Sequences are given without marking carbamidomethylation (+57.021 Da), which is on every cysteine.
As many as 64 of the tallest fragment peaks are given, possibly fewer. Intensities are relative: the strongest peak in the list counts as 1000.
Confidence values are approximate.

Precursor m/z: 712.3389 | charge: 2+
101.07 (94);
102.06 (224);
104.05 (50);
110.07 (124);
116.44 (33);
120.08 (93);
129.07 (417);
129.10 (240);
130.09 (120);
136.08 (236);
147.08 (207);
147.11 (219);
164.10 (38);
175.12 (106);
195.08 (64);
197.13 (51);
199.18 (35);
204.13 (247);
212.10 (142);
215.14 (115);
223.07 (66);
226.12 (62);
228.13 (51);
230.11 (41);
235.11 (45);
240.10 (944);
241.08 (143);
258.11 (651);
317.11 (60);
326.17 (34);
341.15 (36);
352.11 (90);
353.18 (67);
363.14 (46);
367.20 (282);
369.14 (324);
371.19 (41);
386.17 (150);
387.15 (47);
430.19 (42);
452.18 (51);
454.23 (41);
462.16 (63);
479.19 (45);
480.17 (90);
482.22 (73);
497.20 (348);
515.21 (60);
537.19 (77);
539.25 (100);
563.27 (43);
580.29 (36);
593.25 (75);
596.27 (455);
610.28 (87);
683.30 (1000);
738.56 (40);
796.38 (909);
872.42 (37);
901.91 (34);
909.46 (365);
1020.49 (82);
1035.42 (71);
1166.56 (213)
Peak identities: y1 +K 147.11, y2 +G 204.13, y3 +Y 367.20, y4 +D 482.22, y5 +G 539.25, y6 +G 596.27, y7 +S 683.30, y8 +I 796.38, y9 +I 909.46, b2 +EQ 258.11, b3 +E 387.15, b4 +Q 515.21, y1-H2O 129.10, y1-NH3 130.09, y10-NH3 1020.49, b2-H2O 240.10, b2-NH3 241.08, b3-H2O 369.14, b4-H2O 497.20, b5-H2O 610.28, a1 102.06, a2 230.11, internal SGGD 317.11, internal EQI-H2O 353.18, internal EQI 371.19, internal QEQ 386.17, imm. Q 101.07, imm. Y 136.08
Ranked matches:
- EQEQIISGGDYGK: 99%
Chemical formula: C60H94N16O24 | Calculated mass: 1422.6627 Da | Matched intensity: 73% | Bonds covered: 11 of 12 | Neutral mass: 1422.663 Da | Order not fixed by the main ion series: E1-Q2

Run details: The sample derives from Danio rerio. 25 larval heads lysed in LYSE buffer with beads and sonication; iST kit (PreOmics) digestion; C18 nano-LC (Ultimate 3000 RSLCnano) on Q Exactive, HCD; MaxQuant label-free quantification. Proteolysis: trypsin. The mass spectrometer used for acquisition was Q Exactive. Fragments with a clear isotope pattern were recalculated as singly charged ions.